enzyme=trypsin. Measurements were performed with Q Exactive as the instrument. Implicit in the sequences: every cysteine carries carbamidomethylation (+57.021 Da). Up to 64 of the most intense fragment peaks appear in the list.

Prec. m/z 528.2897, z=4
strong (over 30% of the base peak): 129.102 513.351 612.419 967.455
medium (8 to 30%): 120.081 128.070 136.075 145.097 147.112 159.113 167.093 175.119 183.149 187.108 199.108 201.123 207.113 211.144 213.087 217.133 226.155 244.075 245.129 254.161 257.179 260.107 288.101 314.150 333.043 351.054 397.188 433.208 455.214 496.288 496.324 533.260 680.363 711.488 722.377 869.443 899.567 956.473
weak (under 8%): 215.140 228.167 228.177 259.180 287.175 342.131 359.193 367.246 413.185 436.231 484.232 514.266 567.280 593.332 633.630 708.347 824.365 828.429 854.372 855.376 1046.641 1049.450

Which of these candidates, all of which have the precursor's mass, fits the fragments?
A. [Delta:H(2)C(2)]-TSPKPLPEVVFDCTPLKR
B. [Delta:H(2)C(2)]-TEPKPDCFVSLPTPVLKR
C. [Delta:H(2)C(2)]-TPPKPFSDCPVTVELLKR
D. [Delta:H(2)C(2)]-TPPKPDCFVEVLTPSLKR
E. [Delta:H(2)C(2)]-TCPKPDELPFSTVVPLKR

Answer: E ([Delta:H(2)C(2)]-TCPKPDELPFSTVVPLKR). Count of matched b and y ions: 4 for A, 4 for B, 2 for C, 2 for D and 12 for E.

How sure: probable, 85%
Fragment ions:
- y1, 175.119
- y4, 513.351
- y4 2+, 257.179
- y5, 612.419
- y6, 711.488
- y8, 899.567
- y9, 1046.641
- b1, 128.070
- b2, 288.101
- b7, 854.372
- b8, 967.455
- b8 2+, 484.232
- y4-NH3, 496.324
- a2, 260.107
- PDE internal, 342.131
- PFST internal, 433.208
- PDEL internal, 455.214
- PKPDE internal, 567.280
- PKPDEL internal, 680.363
- F immonium, 120.081